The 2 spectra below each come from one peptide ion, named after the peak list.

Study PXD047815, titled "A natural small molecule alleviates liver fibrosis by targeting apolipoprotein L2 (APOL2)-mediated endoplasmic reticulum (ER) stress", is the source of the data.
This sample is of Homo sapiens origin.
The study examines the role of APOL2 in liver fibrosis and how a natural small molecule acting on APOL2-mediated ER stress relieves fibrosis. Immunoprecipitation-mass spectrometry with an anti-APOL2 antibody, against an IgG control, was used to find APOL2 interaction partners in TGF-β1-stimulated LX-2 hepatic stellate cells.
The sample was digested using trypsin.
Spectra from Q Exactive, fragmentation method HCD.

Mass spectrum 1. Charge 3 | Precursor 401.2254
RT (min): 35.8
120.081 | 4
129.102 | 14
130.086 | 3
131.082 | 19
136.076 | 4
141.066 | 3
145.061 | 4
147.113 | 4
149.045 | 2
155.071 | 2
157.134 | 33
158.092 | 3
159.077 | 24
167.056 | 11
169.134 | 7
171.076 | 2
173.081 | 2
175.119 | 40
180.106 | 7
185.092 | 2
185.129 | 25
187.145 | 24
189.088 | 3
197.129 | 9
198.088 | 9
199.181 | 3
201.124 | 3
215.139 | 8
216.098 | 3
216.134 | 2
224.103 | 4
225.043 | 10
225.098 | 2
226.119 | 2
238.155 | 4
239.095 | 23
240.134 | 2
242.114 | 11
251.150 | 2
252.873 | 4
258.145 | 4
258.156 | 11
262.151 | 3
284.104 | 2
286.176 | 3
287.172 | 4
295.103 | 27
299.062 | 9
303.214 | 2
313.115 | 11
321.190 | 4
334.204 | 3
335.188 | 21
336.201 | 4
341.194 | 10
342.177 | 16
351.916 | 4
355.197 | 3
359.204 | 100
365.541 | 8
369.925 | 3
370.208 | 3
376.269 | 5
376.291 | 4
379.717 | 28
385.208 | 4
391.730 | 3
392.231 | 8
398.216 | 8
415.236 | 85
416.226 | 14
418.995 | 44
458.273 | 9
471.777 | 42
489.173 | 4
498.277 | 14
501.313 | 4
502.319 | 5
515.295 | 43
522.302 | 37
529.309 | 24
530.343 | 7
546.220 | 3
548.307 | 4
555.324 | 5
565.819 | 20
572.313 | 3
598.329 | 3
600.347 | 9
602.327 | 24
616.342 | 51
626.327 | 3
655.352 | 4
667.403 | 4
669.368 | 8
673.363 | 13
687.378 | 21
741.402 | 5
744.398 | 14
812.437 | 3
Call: RASTLASGVPSR (prob. 0.99)
PTMs: none
Calculated mass: 1200.6575 Da
Precursor neutral mass: 1200.654 Da
What each peak is: 158.092 [b3(2+)], 175.119 [y1], 180.106 [y3(2+)], 198.088 [internal ASG-H2O], 216.098 [internal ASG], 262.151 [y2], 286.176 [internal TLA], 335.188 [b7-H2O(2+)], 341.194 [y3-H2O], 342.177 [y3-NH3], 359.204 [y3], 398.216 [b4-H2O], 416.226 [b4], 458.273 [y4], 501.313 [a5], 515.295 [y5], 529.309 [b5], 600.347 [b6], 602.327 [y6], 655.352 [y7-H2O], 669.368 [b7-H2O], 673.363 [y7], 687.378 [b7], 744.398 [b8]

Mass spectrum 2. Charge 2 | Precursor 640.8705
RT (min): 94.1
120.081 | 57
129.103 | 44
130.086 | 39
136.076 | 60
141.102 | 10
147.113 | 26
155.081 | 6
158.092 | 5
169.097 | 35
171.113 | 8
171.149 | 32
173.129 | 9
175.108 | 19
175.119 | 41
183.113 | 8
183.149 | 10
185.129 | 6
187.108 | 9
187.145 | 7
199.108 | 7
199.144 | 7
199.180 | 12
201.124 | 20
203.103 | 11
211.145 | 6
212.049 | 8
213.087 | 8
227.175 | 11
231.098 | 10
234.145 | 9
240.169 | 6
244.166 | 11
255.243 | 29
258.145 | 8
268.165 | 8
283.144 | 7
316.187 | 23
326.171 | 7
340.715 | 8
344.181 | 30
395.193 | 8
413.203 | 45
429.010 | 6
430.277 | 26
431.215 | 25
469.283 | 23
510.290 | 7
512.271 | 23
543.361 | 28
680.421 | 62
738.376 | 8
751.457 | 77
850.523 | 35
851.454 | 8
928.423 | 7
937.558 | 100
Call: [+27.9949]-TTISVAHLLAAR (prob. 0.90)
PTMs: formylation on the N-terminus
Calculated mass: 1279.7248 Da
Organism: Homo sapiens
Precursor neutral mass: 1279.726 Da
What each peak is: 158.092 [y1-NH3], 169.097 [internal SV-H2O], 171.113 [internal VA], 173.129 [internal IS-CO], 175.119 [y1], 183.113 [internal IS-H2O], 185.129 [internal LA], 187.108 [internal SV], 199.180 [internal LL-CO], 201.124 [internal IS], 203.103 [a2], 213.087 [b2-H2O], 227.175 [internal LL], 231.098 [b2], 258.145 [internal SVA], 316.187 [a3], 326.171 [b3-H2O], 340.715 [y6(2+)], 344.181 [b3], 413.203 [b4-H2O], 430.277 [y4], 431.215 [b4], 469.283 [y9(2+)], 512.271 [b5-H2O], 543.361 [y5], 680.421 [y6], 738.376 [b7], 751.457 [y7], 850.523 [y8], 851.454 [b8], 937.558 [y9]